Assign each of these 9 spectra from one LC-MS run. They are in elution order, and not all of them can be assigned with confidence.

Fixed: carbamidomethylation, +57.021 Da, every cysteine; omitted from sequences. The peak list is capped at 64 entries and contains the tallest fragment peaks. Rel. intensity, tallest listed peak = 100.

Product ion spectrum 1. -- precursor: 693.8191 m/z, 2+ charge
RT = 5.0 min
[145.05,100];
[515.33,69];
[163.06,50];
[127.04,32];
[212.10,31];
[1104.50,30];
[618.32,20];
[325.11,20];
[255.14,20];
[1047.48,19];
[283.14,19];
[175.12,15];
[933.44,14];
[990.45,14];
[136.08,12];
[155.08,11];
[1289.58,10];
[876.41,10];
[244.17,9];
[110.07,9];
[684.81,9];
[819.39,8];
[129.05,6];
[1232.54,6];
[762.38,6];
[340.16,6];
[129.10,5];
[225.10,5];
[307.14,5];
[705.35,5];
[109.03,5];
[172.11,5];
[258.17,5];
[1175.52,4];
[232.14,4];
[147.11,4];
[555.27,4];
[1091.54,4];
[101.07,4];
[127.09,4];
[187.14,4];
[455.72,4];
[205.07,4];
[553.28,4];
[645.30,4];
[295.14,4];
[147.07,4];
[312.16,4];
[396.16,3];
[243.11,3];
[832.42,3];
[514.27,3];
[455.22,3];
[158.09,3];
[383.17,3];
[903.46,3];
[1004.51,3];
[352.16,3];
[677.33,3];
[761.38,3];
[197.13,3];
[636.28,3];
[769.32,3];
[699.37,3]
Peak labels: y1 +R (175.12) | y2 +G (232.14) | y6 (618.32) | y7 +S (705.35) | y8 +G (762.38) | y9 +G (819.39) | y10 +G (876.41) | y11 +G (933.44) | y12 +G (990.45) | y13 +G (1047.48) | y14 +G (1104.50) | y17 +GGA (1289.58) | y17++ (645.30) | b2 +PG (155.08) | b3 +G (212.10) | b4 +A (283.14) | b5 +G (340.16) | b12 (769.32) | y1-NH3 (158.09) | y17-H2O++ (636.28) | a2 (127.09) | a4 (255.14) | a5 (312.16) | precursor-H2O++ (684.81) | GGAG internal (243.11)
Assignment: PGGAGGGGGGGSPSTTGR
Confidence in the match: 0.90
PTMs: none; Formula: C53H87N21O23; Mass error: -3.4 ppm; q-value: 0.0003; Protein's organism: Chlamydomonas reinhardtii

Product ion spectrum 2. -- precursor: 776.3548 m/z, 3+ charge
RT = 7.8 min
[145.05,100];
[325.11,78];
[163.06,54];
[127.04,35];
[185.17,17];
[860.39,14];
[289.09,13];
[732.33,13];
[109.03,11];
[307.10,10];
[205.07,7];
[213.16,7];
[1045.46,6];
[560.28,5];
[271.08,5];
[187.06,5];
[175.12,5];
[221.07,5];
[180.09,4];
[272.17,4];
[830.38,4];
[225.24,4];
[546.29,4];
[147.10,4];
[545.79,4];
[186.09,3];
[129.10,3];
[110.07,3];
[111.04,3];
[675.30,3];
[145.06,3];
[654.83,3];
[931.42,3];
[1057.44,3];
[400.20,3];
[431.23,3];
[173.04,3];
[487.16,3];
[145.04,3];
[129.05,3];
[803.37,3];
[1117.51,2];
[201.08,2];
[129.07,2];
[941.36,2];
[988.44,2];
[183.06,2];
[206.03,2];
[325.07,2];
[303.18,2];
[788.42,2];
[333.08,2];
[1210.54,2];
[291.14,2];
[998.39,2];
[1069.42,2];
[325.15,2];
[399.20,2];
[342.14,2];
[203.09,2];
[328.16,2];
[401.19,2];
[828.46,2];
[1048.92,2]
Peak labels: y1 +R (175.12) | y2 +Q (303.18) | y3 +Q (431.23) | y4 +E (560.28) | y5 +D (675.30) | y6 +G (732.33) | y7 +A (803.37) | y8 +G (860.39) | y9 +A (931.42) | y10 +G (988.44) | y11 +G (1045.46) | y25++ (1057.44) | b2 +VI (213.16) | b15 (1210.54) | a2 (185.17) | Imm-H (110.07)
Assignment: VISGASSHGDGGAGGAGGAGAGDEQQR at M+1
Confidence in the match: 0.99
PTMs: none; Formula: C90H144N34O39; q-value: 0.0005; Protein's organism: Chlamydomonas reinhardtii

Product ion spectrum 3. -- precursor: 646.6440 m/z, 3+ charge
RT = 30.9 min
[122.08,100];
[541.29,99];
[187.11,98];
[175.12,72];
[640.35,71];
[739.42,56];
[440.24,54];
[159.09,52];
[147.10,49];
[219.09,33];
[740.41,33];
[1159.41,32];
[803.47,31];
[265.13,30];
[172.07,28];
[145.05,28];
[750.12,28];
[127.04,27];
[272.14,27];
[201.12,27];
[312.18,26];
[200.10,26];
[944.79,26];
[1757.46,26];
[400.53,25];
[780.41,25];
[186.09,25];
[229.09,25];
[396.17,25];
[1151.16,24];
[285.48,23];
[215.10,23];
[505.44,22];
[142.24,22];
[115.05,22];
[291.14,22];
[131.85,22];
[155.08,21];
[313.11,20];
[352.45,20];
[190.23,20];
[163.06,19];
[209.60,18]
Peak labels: y1 +R (175.12) | y2 +H (312.18) | y4 +GA (440.24) | y5 +T (541.29) | y6 +V (640.35) | y7 +V (739.42) | b2 +GG (115.05) | b3 +G (172.07) | b4 +G (229.09) | b7-H2O (396.17) | GGA internal (186.09) | GAA internal (200.10) | Imm-W (159.09)
Assignment: GGGGAGGAAGGGGGGGGWVVTGAHR at M+1
Confidence in the match: 0.90
PTMs: none; Formula: C79H121N31O27; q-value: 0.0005

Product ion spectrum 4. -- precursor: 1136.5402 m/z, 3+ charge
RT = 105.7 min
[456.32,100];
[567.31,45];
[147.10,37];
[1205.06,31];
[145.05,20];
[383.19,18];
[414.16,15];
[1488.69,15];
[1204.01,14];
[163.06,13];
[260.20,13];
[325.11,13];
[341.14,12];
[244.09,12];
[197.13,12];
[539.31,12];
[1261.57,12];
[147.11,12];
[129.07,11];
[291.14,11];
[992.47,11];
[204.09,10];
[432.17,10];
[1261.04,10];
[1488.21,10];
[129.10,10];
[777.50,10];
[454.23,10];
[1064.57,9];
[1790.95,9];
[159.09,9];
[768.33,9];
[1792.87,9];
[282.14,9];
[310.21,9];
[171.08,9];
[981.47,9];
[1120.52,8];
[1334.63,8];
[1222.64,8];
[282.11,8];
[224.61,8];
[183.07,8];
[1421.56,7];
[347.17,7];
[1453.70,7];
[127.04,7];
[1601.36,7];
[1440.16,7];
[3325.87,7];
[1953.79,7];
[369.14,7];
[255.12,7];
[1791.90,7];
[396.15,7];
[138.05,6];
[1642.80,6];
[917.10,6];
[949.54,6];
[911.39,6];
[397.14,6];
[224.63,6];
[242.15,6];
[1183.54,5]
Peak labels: y1 +K (147.11) | y2 +I (260.20) | y4 +PV (456.32) | y7 +AHI (777.50) | y9 +GD (949.54) | y10 +D (1064.57) | y12 +SA (1222.64) | y15 +SGS (1453.70) | y28++ (1205.06) | y34++ (1488.21) | b2 +GA (129.07) | b3 +D (244.09) | b5 +ST (432.17) | y1-H2O (129.10) | b5-H2O (414.16) | PPS internal (282.14) | IPV internal (310.21) | STPP internal (383.19) | PPSTA internal (454.23) | PPSTAL internal (567.31)
Assignment: GADSTPPSTALPGGGGGGGGVDSTSGSSADGDAHIPVIK at M+1
Confidence in the match: 0.90
PTMs: none; Formula: C140H224N42O57; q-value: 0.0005

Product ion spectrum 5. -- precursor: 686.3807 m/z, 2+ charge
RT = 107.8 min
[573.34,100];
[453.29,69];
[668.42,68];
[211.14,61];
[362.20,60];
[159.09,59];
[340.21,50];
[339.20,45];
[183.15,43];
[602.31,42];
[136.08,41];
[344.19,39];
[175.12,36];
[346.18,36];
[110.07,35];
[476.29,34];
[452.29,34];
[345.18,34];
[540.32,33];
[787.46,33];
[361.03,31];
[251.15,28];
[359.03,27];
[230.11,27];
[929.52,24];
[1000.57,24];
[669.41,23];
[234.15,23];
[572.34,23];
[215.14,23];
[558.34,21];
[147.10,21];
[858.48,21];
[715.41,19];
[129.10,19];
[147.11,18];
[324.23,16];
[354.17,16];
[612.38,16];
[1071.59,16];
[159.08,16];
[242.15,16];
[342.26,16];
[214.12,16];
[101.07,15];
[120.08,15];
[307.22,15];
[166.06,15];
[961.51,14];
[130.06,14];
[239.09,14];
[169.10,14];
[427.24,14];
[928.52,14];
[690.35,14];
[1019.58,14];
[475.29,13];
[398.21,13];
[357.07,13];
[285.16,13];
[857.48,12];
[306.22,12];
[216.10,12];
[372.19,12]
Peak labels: y1 +R (175.12) | y7 (715.41) | y9 +AA (857.48) | y10 +A (928.52) | b2 +SA (159.08) | b3 +A (230.11) | b5 +AA (372.19) | b5-H2O (354.17) | a5 (344.19) | y9 isotope (858.48) | y10 isotope (929.52)
Assignment: SAAAAAAAAAVAAVER at M+1
Confidence in the match: 0.70
Other contenders: anything else (0.30)

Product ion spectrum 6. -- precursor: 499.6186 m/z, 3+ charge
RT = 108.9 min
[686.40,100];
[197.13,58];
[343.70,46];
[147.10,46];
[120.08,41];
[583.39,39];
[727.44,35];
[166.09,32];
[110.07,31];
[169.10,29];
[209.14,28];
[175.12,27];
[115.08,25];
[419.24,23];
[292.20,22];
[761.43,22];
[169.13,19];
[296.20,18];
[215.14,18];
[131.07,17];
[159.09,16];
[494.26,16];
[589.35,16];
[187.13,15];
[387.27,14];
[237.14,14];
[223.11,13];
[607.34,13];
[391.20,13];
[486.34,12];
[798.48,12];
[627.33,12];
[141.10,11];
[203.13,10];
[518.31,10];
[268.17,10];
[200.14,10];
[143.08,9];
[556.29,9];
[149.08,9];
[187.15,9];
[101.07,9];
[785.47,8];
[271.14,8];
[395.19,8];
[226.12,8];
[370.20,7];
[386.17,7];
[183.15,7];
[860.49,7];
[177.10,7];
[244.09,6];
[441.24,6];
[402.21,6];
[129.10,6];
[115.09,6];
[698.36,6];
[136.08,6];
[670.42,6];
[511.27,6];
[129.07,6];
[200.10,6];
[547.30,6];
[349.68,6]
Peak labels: y1 +R (175.12) | y3 +VL (387.27) | y4 +V (486.34) | y5 +P (583.39) | y5++ (292.20) | y6 +S (670.42) | y7 +G (727.44) | y8 +A (798.48) | b6 (556.29) | b7 +A (627.33) | b8 +A (698.36) | Imm-W (159.09)
Assignment: WGAVAAAAAGSPVVLR at M+1
Confidence in the match: 0.99
PTMs: none; Formula: C68H110N20O18; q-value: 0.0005; Protein's organism: Chlamydomonas reinhardtii

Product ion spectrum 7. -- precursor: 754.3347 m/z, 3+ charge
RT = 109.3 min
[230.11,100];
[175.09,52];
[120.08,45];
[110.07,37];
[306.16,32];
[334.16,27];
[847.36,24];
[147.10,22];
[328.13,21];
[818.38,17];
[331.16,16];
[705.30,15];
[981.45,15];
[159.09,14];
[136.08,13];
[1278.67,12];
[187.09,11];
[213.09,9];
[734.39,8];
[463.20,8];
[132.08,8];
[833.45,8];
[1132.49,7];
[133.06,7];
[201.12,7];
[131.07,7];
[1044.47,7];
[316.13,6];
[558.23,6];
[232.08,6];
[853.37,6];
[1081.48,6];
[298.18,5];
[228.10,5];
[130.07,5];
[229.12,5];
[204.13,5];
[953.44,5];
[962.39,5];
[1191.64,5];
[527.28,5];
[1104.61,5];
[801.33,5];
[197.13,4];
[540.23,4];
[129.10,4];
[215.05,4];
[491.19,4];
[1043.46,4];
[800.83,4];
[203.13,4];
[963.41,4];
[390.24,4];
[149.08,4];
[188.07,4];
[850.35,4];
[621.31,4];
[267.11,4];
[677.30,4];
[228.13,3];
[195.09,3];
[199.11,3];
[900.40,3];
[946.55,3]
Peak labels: y3 +HGD (328.13) | y4 +Y (491.19) | y8 (847.36) | y9 +D (962.39) | y11 +GI (1132.49) | y15++ (800.83) | y16++ +V (850.35) | b2 +FW (334.16) | b3 +E (463.20) | y6-H2O++ (316.13) | a2 (306.16) | Imm-H (110.07) | Imm-F (120.08) | Imm-Y (136.08) | Imm-W (159.09) | y15++ isotope (801.33)
Assignment: FWEVVSDEHGIDPTGTYHGD
Confidence in the match: 0.90
PTMs: none; Formula: C101H137N25O35; Mass error: +5.0 ppm; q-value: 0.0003; Protein's organism: Chlamydomonas reinhardtii; Cleavage: one end was not made by the enzyme

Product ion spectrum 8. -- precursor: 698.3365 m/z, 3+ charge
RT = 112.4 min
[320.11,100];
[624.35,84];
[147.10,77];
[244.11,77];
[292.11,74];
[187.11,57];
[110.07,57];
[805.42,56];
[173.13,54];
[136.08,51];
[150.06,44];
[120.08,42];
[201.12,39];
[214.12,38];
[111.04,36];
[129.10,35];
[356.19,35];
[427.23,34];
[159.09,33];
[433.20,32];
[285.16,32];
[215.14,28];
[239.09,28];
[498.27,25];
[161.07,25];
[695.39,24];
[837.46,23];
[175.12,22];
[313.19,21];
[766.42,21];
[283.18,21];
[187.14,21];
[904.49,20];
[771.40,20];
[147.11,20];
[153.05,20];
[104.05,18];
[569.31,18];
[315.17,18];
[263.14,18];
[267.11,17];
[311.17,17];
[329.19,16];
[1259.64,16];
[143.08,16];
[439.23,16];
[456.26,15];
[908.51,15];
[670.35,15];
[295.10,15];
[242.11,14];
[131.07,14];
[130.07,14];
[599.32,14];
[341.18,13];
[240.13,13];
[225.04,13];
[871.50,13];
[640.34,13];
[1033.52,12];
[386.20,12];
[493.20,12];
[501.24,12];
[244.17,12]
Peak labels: b2 +AA (143.08) | b3 +A (214.12) | b4 +A (285.16) | b5 +A (356.19) | b6 +A (427.23) | b7 +A (498.27) | b8 +A (569.31) | b9 +A (640.34)
Assignment: AAAAAAAAAAAAAAADNGPGSDAPPT
Confidence in the match: 0.75
Other contenders: anything else (0.25)

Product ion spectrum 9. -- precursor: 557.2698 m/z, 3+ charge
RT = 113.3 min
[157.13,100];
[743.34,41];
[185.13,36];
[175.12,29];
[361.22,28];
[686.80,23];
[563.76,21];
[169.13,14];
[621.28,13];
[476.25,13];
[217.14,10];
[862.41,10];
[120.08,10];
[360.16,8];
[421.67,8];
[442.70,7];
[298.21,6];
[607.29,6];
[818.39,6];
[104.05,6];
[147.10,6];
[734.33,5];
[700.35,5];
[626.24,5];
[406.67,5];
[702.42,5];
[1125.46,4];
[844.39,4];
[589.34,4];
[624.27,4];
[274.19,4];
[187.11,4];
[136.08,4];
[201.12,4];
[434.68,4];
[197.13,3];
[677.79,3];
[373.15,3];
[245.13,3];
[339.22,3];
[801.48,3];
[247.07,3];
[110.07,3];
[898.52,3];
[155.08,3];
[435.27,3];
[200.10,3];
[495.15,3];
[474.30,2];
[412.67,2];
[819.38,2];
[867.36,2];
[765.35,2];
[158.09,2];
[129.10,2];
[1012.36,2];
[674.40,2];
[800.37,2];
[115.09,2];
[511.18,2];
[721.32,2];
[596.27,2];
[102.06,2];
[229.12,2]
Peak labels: y1 +R (175.12) | y2 +V (274.19) | y3 +S (361.22) | y4 +D (476.25) | y5 +M (607.29) | y8 +PGT (862.41) | y10++ +LE[+21.9819] (563.76) | y11++ +D (621.28) | y12++ +M (686.80) | y13++ +L (743.34) | b2 +AI (185.13) | b3 +L (298.21) | y1-NH3 (158.09) | y12-H2O++ (677.79) | y13-H2O++ (734.33) | a2 (157.13) | PG internal (155.08) | SV internal (187.11) | DL-CO internal (201.12) | LM-CO internal (217.14) | DL internal (229.12) | LM internal (245.13) | MD internal (247.07) | LMD internal (360.16) | MDLE[+21.9819] internal (511.18) | Imm-M (104.05)
Assignment: AILMDLEPGTMDSVR with a sodium ion in place of a proton (+21.982 Da); the site is not settled
Confidence in the match: 0.90
Protein's organism: Chlamydomonas reinhardtii

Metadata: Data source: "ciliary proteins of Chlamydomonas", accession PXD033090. Sample from Chlamydomonas reinhardtii. Sample details: strain: 21gr (CC-1690, mt+); genotype: wild type; material: cilia. Enzyme used for proteolysis: trypsin. MS instrument: Q Exactive HF | fragmentation: HCD.